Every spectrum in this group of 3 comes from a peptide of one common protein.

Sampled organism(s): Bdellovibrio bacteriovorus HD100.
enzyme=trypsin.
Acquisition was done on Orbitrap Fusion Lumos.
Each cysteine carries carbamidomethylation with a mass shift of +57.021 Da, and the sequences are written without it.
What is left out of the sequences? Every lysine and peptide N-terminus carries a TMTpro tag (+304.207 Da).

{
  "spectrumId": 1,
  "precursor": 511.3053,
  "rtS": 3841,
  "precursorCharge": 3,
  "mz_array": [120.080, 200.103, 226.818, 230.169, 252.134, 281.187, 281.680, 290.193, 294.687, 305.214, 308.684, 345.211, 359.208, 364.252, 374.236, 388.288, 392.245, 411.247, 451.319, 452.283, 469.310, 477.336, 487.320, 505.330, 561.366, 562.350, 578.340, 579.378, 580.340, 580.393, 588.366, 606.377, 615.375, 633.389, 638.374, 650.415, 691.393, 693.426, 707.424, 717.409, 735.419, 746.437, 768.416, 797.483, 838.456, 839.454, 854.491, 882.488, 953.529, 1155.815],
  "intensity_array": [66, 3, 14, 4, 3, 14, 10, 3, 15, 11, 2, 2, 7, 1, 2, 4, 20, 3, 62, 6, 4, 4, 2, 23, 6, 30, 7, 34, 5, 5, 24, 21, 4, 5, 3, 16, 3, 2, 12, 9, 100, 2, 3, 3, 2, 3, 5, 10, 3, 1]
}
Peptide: SLTEFAQK
How sure: very high
Could also be: none
Fragment annotation: 120.080 immonium F | 200.103 internal AQ | 281.680 y(2)-NH3²⁺ | 290.193 y(2)²⁺ | 305.214 cleaved tag | 364.252 a(1) | 392.245 b(1) | 451.319 y(1) | 477.336 a(2) | 487.320 b(2)-H2O | 505.330 b(2) | 561.366 y(2)-H2O | 562.350 y(2)-NH3 | 579.378 y(2) | 588.366 b(3)-H2O | 606.377 b(3) | 633.389 y(3)-NH3 | 650.415 y(3) | 707.424 a(4) | 717.409 b(4)-H2O | 735.419 b(4) | 797.483 y(4) | 854.491 a(5) | 882.488 b(5) | 953.529 b(6)
Likely co-fragmented peptide: FQLAENIHVR, charge 3, m/z 510.96; its peaks: 411.247 y(3) | 580.340 b(2) | 638.374 y(5) | 693.426 b(3) | 838.456 y(7)

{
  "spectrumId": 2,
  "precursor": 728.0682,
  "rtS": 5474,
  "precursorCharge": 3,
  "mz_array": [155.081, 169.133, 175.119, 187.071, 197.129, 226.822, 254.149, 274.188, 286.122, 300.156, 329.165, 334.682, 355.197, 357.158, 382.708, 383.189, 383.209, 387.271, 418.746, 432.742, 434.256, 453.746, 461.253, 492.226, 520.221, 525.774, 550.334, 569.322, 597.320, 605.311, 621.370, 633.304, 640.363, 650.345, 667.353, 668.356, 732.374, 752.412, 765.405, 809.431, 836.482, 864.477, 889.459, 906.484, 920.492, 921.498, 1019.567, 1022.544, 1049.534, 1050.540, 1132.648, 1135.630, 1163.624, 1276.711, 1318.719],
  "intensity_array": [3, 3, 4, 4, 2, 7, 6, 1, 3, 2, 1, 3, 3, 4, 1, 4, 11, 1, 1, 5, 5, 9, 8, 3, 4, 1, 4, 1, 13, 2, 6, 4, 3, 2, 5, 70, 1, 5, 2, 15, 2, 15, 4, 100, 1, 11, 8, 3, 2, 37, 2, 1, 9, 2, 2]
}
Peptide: EYAPVGELIPGMAYLVR
How sure: very high
Could also be: none
Fragment annotation: 155.081 internal PG | 169.133 internal PV-CO | 175.119 y(1) | 187.071 internal GE | 197.129 internal PV | 254.149 internal PVG | 274.188 y(2) | 286.122 internal PGM | 300.156 internal GEL | 357.158 internal PGMA | 383.189 internal PVGE | 387.271 y(3) | 434.256 b(1) | 453.746 y(8)²⁺ | 520.221 internal PGMAY | 550.334 y(4) | 569.322 a(2) | 597.320 b(2) | 621.370 y(5) | 633.304 internal PGMAYL | 640.363 a(3) | 650.345 b(3)-H2O | 668.356 b(3) | 752.412 y(6) | 765.405 b(4) | 809.431 y(7) | 836.482 a(5) | 864.477 b(5) | 889.459 y(8)-NH3 | 906.484 y(8) | 921.498 b(6) | 1019.567 y(9) | 1022.544 a(7) | 1050.540 b(7) | 1132.648 y(10) | 1135.630 a(8) | 1163.624 b(8) | 1276.711 b(9) | 1318.719 y(12)

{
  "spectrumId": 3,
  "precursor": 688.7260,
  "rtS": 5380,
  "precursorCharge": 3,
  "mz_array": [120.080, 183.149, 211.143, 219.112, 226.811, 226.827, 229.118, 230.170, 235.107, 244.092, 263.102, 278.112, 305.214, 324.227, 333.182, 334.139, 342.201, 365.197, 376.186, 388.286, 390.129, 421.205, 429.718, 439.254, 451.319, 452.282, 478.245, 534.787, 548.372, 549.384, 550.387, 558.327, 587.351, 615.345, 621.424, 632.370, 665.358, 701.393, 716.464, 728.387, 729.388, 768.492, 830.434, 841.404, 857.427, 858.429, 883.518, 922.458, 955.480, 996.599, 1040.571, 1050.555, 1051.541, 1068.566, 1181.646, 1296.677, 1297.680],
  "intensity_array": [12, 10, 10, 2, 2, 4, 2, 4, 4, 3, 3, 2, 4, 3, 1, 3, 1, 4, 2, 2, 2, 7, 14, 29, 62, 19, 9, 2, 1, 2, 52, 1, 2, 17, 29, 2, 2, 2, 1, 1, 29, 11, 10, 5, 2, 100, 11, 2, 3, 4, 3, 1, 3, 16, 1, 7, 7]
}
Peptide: FYNEPLLDFAVK
How sure: very high
Could also be: none
Fragment annotation: 120.080 immonium F | 183.149 internal PL-CO | 211.143 internal PL | 219.112 internal FA | 229.118 internal LD | 235.107 internal DF-CO | 244.092 internal NE | 263.102 internal DF | 278.112 internal YN | 305.214 cleaved tag | 324.227 internal PLL | 334.139 internal DFA | 342.201 internal LLD | 376.186 internal LDF | 439.254 internal PLLD | 451.319 y(1) | 452.282 b(1) | 550.387 y(2) | 587.351 a(2) | 615.345 b(2) | 621.424 y(3) | 701.393 a(3) | 729.388 b(3) | 768.492 y(4) | 830.434 a(4) | 841.404 b(4)-NH3 | 858.429 b(4) | 883.518 y(5) | 955.480 b(5) | 996.599 y(6) | 1040.571 a(6) | 1050.555 b(6)-H2O | 1051.541 b(6)-NH3 | 1068.566 b(6) | 1181.646 b(7) | 1296.677 b(8) | 1297.680 b(8) 13C

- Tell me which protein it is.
  L-glutamate gamma-semialdehyde dehydrogenase (putA, Q6MNK1).

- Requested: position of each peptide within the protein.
  SLTEFAQK (283-290), EYAPVGELIPGMAYLVR (400-416), FYNEPLLDFAVK (463-474).

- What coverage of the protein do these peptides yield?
  37/982 residues (4%).